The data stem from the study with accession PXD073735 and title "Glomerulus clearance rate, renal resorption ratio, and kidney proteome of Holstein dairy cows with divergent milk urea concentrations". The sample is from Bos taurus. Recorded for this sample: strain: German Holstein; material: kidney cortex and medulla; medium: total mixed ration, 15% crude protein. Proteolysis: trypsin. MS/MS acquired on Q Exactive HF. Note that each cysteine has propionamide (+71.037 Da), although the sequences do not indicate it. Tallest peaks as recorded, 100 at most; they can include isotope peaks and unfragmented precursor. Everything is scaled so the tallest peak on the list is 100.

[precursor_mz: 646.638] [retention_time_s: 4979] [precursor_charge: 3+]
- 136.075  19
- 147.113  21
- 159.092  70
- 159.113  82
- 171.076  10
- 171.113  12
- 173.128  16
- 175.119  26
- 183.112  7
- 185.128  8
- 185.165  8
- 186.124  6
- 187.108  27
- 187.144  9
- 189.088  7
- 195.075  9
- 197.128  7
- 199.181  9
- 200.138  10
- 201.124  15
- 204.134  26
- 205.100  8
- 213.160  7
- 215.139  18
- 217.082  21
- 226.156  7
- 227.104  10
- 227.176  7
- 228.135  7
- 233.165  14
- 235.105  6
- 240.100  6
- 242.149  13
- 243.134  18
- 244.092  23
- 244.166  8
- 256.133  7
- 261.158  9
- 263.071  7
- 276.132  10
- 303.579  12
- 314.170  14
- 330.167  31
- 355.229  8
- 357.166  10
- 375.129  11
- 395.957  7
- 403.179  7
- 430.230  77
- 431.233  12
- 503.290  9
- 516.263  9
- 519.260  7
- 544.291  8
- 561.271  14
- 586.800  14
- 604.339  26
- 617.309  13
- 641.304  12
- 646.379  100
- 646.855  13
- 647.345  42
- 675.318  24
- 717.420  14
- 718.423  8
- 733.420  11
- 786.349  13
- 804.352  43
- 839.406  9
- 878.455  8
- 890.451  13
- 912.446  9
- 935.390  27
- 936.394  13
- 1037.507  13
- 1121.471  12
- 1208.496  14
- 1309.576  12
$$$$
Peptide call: SVSEIITSWMENMPEGK
Posterior probability: 99%
Mods: none
Calculated monoisotopic mass: 1936.8911 Da
Matched intensity: 52%
Bonds covered: 13 of 16
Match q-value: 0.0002
Protein match: Amino acid transporter heavy chain SLC3A1 (SLC3A1, Q3SZF7)
Position in protein: 423-439
Precursor neutral mass: 1936.892 Da
Cleavage: one end was not made by the enzyme
Order not shown by the fragments: S1-V2, S3-E4, P14-E15
Matched peaks: 147.113 (y1), 159.092 (imm W), 159.113 (a2), 171.076 (internal TS-H2O), 186.124 (y2-H2O), 187.108 (b2), 187.144 (internal IT-CO), 189.088 (internal TS), 197.128 (internal IT-H2O), 199.181 (internal II-CO), 204.134 (y2), 215.139 (internal IT), 217.082 (internal SE), 227.104 (internal PE), 227.176 (internal II), 243.134 (internal EI), 244.092 (internal EN), 256.133 (b3-H2O), 330.167 (internal SEI), 403.179 (b4), 430.230 (y4), 431.233 (y4 M+1), 516.263 (b5), 561.271 (y5), 675.318 (y6), 786.349 (y7-H2O), 804.352 (y7), 935.390 (y8), 936.394 (y8 M+1), 1121.471 (y9), 1208.496 (y10), 1309.576 (y11)